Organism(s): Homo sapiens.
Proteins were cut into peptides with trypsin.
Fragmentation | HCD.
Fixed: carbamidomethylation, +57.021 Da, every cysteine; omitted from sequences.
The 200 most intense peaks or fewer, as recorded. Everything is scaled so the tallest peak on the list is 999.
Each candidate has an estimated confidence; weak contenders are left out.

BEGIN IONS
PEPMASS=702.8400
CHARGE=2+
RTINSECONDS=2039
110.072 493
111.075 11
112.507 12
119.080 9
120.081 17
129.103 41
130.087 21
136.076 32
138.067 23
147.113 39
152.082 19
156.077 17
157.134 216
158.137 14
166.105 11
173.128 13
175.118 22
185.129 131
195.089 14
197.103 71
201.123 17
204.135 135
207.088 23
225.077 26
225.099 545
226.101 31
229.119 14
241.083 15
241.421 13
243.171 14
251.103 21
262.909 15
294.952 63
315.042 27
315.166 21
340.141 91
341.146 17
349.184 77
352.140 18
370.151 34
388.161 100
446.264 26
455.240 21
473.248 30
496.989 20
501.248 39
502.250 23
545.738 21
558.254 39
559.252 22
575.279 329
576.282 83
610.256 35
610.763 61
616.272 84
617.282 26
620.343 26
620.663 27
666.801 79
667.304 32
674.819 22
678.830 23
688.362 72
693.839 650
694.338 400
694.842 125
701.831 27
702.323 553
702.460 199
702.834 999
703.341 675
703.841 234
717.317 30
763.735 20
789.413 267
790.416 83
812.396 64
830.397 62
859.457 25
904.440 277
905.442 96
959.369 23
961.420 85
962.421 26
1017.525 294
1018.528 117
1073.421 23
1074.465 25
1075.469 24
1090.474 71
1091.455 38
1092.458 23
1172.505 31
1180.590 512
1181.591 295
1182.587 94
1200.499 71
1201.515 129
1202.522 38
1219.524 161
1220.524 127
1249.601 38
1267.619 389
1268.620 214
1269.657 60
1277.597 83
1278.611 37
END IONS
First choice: HSYIDTIPQ[Deamidated]SSR [almost certain]
Modified residues: deamidation on Q9 | Theoretical neutral mass: 1403.6681 Da | Precursor error: -1.9 ppm | Matched intensity: 54% | Protein's organism: Homo sapiens
Labelled peaks: 175.12 = y1; 349.18 = y3; 575.28 = y5; 688.36 = y6; 789.41 = y7; 904.44 = y8; 1017.53 = y9; 1180.59 = y10; 1267.62 = y11; 225.10 = b2; 388.16 = b3; 501.25 = b4; 616.27 = b5; 717.32 = b6; 830.40 = b7; 558.25 = y5-NH3; 1249.60 = y11-H2O; 207.09 = b2-H2O; 370.15 = b3-H2O; 812.40 = b7-H2O; 197.10 = a2; 473.25 = a4; 693.84 = prec-H2O^2+; 201.12 = internal ID-CO; 229.12 = internal ID; 251.10 = internal SY; 110.07 = H immonium; 136.08 = Y immonium; 111.08 = H immonium isotope; 226.10 = b2 isotope; 502.25 = b4 isotope; 559.25 = y5-NH3 isotope; 576.28 = y5 isotope; 694.34 = prec-H2O^2+ isotope; 694.84 = prec-H2O^2+ 2nd isotope; 790.42 = y7 isotope; 905.44 = y8 isotope; 1018.53 = y9 isotope; 1181.59 = y10 isotope; 1182.59 = y10 2nd isotope; 1268.62 = y11 isotope